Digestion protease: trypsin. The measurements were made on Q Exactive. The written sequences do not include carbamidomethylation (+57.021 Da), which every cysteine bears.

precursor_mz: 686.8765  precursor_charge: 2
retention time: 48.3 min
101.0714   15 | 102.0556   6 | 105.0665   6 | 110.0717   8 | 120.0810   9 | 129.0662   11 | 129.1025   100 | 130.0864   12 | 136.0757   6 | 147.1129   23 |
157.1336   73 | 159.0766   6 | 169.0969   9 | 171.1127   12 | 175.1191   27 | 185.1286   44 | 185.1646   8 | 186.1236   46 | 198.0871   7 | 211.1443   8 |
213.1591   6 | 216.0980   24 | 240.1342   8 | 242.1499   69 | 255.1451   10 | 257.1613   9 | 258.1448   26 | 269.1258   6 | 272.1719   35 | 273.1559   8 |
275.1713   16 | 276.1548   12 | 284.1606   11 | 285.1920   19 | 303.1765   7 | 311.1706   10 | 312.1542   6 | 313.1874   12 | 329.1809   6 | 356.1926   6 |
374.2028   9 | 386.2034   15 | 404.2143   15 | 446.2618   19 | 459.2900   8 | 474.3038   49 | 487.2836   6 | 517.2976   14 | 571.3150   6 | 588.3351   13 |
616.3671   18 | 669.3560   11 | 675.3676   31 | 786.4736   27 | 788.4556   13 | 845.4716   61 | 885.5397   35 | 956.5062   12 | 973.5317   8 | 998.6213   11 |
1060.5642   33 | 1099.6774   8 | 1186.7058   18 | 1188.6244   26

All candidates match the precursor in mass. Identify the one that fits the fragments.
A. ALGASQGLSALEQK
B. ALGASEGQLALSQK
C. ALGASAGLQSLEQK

It is A, ALGASQGLSALEQK. b and y ion matches: 14 for A, 8 for B and 11 for C.

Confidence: 99%
Interpreted peaks: 147.1129 y1, 275.1713 y2, 404.2143 y3, 517.2976 y4, 588.3351 y5, 675.3676 y6, 788.4556 y7, 845.4716 y8, 973.5317 y9, 1060.5642 y10, 1188.6244 y12, 185.1286 b2, 242.1499 b3, 313.1874 b4, 129.1025 y1-H2O, 130.0864 y1-NH3, 257.1613 y2-H2O, 258.1448 y2-NH3, 386.2034 y3-H2O, 571.3150 y5-NH3, 956.5062 y9-NH3, 157.1336 a2, 285.1920 a4, 129.0662 int(GA), 159.0766 int(AS), 171.1127 int(LG), 198.0871 int(SQ-H2O), 216.0980 int(SQ), 329.1809 int(LGAS), 101.0714 immonium Q, 102.0556 immonium E
Likely interfering peptide: GKSTIVVAGIGIEK, charge 2, m/z 686.42; its peaks: 186.1236 b2, 273.1559 b3, 276.1548 y2, 374.2028 b4, 446.2618 y4, 616.3671 y6, 786.4736 y8, 885.5397 y9, 998.6213 y10, 1099.6774 y11, 1186.7058 y12